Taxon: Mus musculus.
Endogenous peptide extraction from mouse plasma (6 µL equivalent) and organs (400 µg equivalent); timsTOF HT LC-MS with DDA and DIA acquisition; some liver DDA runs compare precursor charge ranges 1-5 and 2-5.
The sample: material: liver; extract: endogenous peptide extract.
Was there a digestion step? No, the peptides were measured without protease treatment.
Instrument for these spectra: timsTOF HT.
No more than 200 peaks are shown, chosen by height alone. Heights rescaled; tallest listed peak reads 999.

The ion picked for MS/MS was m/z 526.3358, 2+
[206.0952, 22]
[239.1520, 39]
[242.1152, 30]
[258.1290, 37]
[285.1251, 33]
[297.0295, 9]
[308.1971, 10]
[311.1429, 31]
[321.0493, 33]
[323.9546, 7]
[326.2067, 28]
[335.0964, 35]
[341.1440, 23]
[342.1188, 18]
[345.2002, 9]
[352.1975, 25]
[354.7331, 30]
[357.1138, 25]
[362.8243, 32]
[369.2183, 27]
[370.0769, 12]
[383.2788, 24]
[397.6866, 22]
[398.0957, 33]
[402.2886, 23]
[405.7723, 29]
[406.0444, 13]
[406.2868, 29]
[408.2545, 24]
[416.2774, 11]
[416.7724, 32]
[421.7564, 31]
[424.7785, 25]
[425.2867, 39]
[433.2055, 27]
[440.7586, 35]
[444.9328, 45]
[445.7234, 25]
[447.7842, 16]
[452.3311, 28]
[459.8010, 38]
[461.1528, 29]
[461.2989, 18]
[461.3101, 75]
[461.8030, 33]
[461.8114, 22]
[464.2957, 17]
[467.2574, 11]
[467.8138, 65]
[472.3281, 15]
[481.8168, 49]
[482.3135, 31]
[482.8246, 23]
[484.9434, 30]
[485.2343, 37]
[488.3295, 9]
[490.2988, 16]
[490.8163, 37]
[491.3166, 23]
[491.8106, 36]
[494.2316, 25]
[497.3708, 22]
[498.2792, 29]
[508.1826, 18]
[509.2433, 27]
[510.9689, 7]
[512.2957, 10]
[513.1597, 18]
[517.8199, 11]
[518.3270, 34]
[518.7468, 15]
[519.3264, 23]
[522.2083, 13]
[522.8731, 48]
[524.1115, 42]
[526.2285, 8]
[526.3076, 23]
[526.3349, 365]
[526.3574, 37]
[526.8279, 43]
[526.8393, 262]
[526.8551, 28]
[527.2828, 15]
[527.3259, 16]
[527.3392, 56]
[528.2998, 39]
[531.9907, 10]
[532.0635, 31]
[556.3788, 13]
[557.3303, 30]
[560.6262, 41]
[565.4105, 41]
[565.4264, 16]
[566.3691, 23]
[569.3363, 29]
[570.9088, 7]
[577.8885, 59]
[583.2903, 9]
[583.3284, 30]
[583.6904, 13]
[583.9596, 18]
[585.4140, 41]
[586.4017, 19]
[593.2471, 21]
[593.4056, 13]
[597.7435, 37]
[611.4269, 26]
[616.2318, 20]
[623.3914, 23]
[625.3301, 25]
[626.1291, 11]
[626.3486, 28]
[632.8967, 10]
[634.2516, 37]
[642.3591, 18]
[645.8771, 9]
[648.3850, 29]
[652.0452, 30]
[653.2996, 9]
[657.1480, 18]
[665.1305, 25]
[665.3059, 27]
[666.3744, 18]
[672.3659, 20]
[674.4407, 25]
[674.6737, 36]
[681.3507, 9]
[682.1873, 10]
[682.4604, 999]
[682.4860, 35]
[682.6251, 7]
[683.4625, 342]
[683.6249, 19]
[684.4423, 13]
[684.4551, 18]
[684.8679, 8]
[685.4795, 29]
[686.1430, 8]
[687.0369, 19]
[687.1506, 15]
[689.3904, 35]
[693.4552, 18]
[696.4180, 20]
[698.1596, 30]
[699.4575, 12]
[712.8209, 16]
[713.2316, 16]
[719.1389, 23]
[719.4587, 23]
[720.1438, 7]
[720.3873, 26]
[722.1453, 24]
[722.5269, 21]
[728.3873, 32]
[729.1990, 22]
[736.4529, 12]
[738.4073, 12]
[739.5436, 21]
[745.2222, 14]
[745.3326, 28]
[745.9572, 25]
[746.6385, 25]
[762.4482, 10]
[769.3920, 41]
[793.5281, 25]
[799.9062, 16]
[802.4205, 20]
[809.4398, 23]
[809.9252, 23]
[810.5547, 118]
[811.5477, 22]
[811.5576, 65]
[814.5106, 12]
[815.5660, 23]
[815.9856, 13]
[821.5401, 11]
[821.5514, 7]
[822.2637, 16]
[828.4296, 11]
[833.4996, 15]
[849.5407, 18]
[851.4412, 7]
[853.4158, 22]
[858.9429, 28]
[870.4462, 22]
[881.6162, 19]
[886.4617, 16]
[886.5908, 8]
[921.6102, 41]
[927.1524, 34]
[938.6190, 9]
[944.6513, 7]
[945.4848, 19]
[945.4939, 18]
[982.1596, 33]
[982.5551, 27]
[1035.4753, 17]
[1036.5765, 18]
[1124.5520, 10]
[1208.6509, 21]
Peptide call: [Acetyl]-AQKPLRLLA
Conf.: confident, 98%
Theoretical neutral mass: 1050.6550 Da
Bonds covered: 8 of 8
Protein match: CWF19-like protein 1 (Cwf19l1, Q8CI33)
Location: 2-10
Species: Mus musculus
Order not shown by the fragments: none
Fragment matches: 682.4604 [y6] | 526.3349 [precursor 2+] | 683.4625 [y6 isotope] | 526.8393 [precursor 2+ isotope] | 810.5547 [y7] | 811.5576 [y7 isotope] | 481.8168 [b8 2+] | 585.4140 [y5] | 921.6102 [y8-NH3] | 242.1152 [b2] | 793.5281 [y7-NH3] | 352.1975 [b3-H2O] | 383.2788 [int LRL] | 849.5407 [b7] | 461.2989 [y8-NH3 2+] | 472.3281 [y4] | 736.4529 [b6] | 517.8199 [precursor-NH3 2+] | 467.2574 [b4] | 821.5401 [a7] | 938.6190 [y8]